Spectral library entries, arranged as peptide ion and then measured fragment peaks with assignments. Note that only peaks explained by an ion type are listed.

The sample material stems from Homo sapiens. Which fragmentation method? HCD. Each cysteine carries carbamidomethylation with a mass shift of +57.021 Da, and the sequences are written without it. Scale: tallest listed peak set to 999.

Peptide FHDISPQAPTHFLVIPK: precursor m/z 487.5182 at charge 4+
120.081 630 [imm F]; 129.102 358 [y1-H2O]; 130.086 187 [y1-NH3]; 147.113 352 [y1]; 173.129 136 [internal-IS-CO]; 201.124 112 [internal-IS];
226.119 249 [internal-PQ]; 226.155 213 [y2-H2O]; 244.166 999 [y2]; 253.093 124 [internal-HD]; 257.140 77 [a2]; 285.135 481 [b2];
316.151 68 [internal-DIS]; 357.250 87 [y3]; 360.228 78 [internal-FLV]; 400.162 479 [b3]; 427.271 121 [y7++]; 483.238 119 [internal-PTHF];
485.251 96 [a4]; 497.286 78 [internal-HFLV]; 513.246 206 [b4]; 561.840 110 [y10++]; 569.403 75 [y5]; 572.280 85 [a5];
582.266 352 [b5-H2O]; 596.317 143 [internal-PTHFL]; 600.278 511 [b5]; 695.389 209 [internal-PTHFLV]; 716.473 95 [y6]
Probability correct: 99%

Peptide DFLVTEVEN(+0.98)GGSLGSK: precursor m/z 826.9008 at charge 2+
120.081 221 [imm F]; 129.103 75 [y1-H2O]; 147.113 46 [y1]; 185.165 50 [internal-LV-CO]; 201.124 56 [internal-VT]; 213.160 63 [internal-LV];
235.108 466 [a2]; 263.103 999 [b2]; 291.166 130 [y3]; 348.190 48 [a3]; 376.186 797 [b3]; 404.251 72 [y4];
475.255 59 [b4]; 548.305 74 [y6]; 605.326 308 [y7]; 687.328 44 [b6-H2O]; 720.355 268 [y8]; 849.395 365 [y9];
948.458 430 [y10]; 1059.500 45 [y11-H2O]; 1077.498 295 [y11]; 1178.550 948 [y12]; 1277.621 313 [y13]
Probability correct: 99%

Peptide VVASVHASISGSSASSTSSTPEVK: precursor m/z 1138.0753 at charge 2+
110.071 419 [imm H]; 129.102 66 [y1-H2O]; 147.112 100 [y1]; 171.149 83 [a2]; 199.144 139 [b2]; 227.102 288 [internal-PE];
246.181 437 [y2]; 270.180 67 [b3]; 326.171 134 [internal-PEV]; 339.202 347 [b4-H2O]; 357.211 99 [b4]; 395.203 102 [internal-ASVH];
438.267 219 [b5-H2O]; 472.277 999 [y4]; 565.344 119 [a6]; 573.318 95 [y5]; 593.338 498 [b6]; 660.355 97 [y6];
664.378 470 [b7]; 733.397 84 [b8-H2O]; 747.382 102 [y7]; 751.404 130 [b8]; 846.490 131 [b9-H2O]; 910.429 304 [y19++];
935.471 74 [y9]; 1022.482 86 [y10]; 1180.548 74 [y12]; 1324.601 139 [y14]; 1411.667 527 [y15]; 1524.726 78 [y16];
1611.747 339 [y17]; 1682.818 113 [y18]
Probability correct: 99%

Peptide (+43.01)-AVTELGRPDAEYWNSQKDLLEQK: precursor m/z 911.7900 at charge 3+
201.123 190 [internal-VT]; 214.118 909 [b2]; 257.160 569 [y2-H2O]; 258.144 999 [y2-NH3]; 275.171 551 [y2]; 297.156 257 [b3-H2O];
315.166 262 [b3]; 373.209 398 [y6++]; 386.203 461 [y3-H2O]; 404.213 224 [y3]; 426.199 448 [b4-H2O]; 517.299 179 [y4];
557.295 166 [b5]; 630.382 481 [y5]; 745.410 558 [y6]; 770.411 398 [b7]; 873.505 251 [y7]; 982.488 448 [b9];
1043.990 145 [b18-NH3++]; 1052.494 208 [b18++]; 1088.586 205 [y9]; 1089.586 221 [y9 M+1]; 1165.554 405 [b20++]; 1182.574 971 [b11];
1202.623 517 [y10]; 1252.112 144 [y21-NH3++]; 1345.644 768 [b12]; 1531.707 238 [b13]
Probability correct: 99%

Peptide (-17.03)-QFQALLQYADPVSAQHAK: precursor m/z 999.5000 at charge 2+
120.081 240 [imm F]; 129.103 157 [y1-H2O]; 130.087 68 [y1-NH3]; 136.076 192 [imm Y]; 147.113 122 [y1]; 169.134 58 [internal-PV-CO];
185.129 38 [internal-AL]; 197.129 71 [internal-PV]; 200.140 35 [y2-H2O]; 201.124 80 [y2-NH3]; 242.151 101 [internal-LQ]; 355.208 84 [y3];
387.167 665 [b3]; 458.204 999 [b4]; 571.289 497 [b5]; 620.313 67 [internal-PVSAQH]; 641.337 96 [y6]; 684.373 110 [b6];
819.449 56 [y8-H2O]; 837.462 569 [y8]; 934.472 66 [y9-H2O]; 952.483 140 [y9]; 975.499 76 [b8]; 990.505 63 [p-H2O++];
1023.522 244 [y10]; 1186.588 251 [y11]; 1296.644 77 [y12-H2O]; 1297.617 150 [y12-NH3]; 1314.657 112 [y12]; 1427.739 165 [y13]
Probability correct: 90%